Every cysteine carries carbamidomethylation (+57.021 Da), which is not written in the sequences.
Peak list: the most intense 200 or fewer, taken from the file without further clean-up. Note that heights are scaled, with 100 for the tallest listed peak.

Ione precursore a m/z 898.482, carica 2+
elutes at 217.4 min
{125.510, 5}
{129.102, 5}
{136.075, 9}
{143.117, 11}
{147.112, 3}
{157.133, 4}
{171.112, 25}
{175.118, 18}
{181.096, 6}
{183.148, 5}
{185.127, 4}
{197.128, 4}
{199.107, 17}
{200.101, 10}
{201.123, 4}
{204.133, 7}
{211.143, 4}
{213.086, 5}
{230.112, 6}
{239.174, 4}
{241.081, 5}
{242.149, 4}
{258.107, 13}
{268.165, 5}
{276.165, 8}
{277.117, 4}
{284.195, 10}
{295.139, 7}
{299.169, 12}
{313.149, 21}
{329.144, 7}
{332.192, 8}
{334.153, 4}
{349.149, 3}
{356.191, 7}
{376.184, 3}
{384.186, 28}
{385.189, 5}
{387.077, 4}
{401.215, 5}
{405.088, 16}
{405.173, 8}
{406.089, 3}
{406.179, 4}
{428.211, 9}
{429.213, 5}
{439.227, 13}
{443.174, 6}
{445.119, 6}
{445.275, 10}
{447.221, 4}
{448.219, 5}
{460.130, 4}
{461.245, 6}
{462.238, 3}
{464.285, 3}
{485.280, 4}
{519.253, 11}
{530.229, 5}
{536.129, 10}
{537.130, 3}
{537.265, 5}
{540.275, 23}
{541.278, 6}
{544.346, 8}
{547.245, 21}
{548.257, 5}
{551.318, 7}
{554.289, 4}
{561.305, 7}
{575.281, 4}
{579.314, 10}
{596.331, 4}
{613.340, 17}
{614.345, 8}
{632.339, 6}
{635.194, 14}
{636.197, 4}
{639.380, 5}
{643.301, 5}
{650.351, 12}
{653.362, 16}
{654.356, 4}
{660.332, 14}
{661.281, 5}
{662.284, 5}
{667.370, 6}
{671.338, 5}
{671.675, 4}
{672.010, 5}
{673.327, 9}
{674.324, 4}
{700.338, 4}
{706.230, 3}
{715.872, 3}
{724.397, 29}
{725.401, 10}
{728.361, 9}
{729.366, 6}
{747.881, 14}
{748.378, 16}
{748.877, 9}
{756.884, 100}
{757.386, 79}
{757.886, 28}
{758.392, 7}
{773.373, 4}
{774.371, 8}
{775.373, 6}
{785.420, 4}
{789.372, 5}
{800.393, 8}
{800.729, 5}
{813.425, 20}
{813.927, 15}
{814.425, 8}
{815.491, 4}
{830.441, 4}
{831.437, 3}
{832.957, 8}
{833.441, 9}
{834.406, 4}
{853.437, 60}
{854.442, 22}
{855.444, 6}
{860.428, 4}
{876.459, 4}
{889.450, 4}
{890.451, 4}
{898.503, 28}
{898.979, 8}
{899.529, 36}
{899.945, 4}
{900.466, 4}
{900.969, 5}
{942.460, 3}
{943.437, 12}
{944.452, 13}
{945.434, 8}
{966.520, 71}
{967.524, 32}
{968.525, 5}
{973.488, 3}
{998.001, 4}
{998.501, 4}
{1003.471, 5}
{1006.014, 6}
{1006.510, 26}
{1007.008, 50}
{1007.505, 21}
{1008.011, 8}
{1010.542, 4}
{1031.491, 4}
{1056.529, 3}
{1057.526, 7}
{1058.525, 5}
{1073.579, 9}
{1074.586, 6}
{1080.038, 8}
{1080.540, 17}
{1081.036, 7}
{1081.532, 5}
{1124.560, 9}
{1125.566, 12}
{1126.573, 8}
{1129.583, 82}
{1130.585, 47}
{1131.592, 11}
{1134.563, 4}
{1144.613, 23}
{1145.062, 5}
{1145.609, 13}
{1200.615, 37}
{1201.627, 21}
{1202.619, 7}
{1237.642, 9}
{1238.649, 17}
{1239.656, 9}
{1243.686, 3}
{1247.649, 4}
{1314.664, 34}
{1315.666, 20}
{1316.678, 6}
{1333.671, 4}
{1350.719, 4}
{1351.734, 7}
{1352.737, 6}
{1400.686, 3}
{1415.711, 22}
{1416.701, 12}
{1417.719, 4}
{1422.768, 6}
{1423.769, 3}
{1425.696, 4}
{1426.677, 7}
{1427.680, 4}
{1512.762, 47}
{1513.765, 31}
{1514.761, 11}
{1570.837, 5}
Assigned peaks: 136.075 imm(Y), 143.117 a2, 157.133 internal-AL-CO, 171.112 b2, 175.118 y1, 181.096 internal-PT-H2O, 183.148 internal-LP-CO, 185.127 internal-AL, 199.107 internal-PT, 211.143 internal-LP, 268.165 internal-GLP, 276.165 y2, 284.195 b3, 295.139 internal-PTN-H2O, 313.149 internal-PTN, 349.149 internal-NAY, 384.186 internal-PTNA, 385.189 internal-PTNA M+1, 439.227 y3, 464.285 b5-H2O, 540.275 y4, 541.278 y4 M+1, 547.245 internal-PTNAY, 579.314 b6-NH3, 596.331 b6, 639.380 a7, 650.351 b7-NH3, 653.362 y5, 660.332 internal-PTNAYI, 667.370 b7, 724.397 y6, 725.401 y6 M+1, 747.881 y13-H2O++, 748.378 y13-NH3++, 748.877 y13-NH3++ M+1, 756.884 y13++, 757.386 y13++ M+1, 757.886 y13++ M+2, 758.392 y13++ M+3, 813.425 y14++, 813.927 y14++ M+1, 814.425 y14++ M+2, 830.441 b8, 853.437 y7, 854.442 y7 M+1, 855.444 y7 M+2, 966.520 y8, 967.524 y8 M+1, 968.525 y8 M+2, 1129.583 y9, 1130.585 y9 M+1, 1131.592 y9 M+2, 1200.615 y10, 1201.627 y10 M+1, 1314.664 y11, 1315.666 y11 M+1, 1316.678 y11 M+2, 1415.711 y12, 1512.762 y13, 1513.765 y13 M+1, 1514.761 y13 M+2
Suggested sequence: LGLPTNAYIEALTYTR
Probability correct: 0.99
Calculated mass: 1794.9516 Da | Intensity explained: 55% | Backbone bonds with an ion: 14 of 15 | Neutral mass: 1794.949 Da | Cleavage: one end was not made by the enzyme

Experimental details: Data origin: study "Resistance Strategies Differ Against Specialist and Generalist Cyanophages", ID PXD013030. The sample: organism: Synechococcus; treatment: cyanophage infection. The peptides come from proteins digested with trypsin. MS2 spectra: HCD, acquired on Q Exactive.